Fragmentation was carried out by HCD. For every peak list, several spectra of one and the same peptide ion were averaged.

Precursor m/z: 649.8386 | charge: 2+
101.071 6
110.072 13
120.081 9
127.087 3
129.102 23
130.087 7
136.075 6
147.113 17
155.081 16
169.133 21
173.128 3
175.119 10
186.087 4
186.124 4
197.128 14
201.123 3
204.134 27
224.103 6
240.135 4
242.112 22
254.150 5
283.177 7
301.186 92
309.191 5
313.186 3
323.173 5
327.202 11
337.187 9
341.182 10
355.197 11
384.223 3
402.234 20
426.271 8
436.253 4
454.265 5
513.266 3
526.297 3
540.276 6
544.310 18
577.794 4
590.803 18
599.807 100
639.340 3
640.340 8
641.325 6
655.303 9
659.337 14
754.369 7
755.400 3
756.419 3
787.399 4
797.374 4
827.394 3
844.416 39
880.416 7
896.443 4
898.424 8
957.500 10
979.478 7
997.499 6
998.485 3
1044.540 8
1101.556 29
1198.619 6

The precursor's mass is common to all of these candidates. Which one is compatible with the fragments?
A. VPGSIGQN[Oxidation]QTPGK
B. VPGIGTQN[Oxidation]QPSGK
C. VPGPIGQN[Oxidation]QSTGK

Selected: A, VPGSIGQN[Oxidation]QTPGK. Ion types: b and y; matched: 10 for A, 4 for B and 4 for C.

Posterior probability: 0.99
Ion assignments: 101.071 Imm-Q | 129.102 y1-H2O+ | 130.087 y1-NH3+ | 147.113 y1+ | 169.133 a2+ | 186.124 y2-H2O+ | 197.128 b2+ | 204.134 y2+ | 224.103 int(PGS-H2O) | 242.112 int(PGS) | 254.150 b3+ | 283.177 y3-H2O+ | 301.186 y3+ | 313.186 a4+ | 323.173 b4-H2O+ | 341.182 b4+ | 355.197 int(PGSI) | 384.223 y4-H2O+ | 402.234 y4+ | 426.271 a5+ | 436.253 b5-H2O+ | 454.265 b5+ | 513.266 y5-NH3+ | 540.276 int(PGSIGQ) | 639.340 b7+ | 641.325 prec-NH3++ | 827.394 y8-H2O+ | 880.416 b9-NH3+ | 998.485 b10+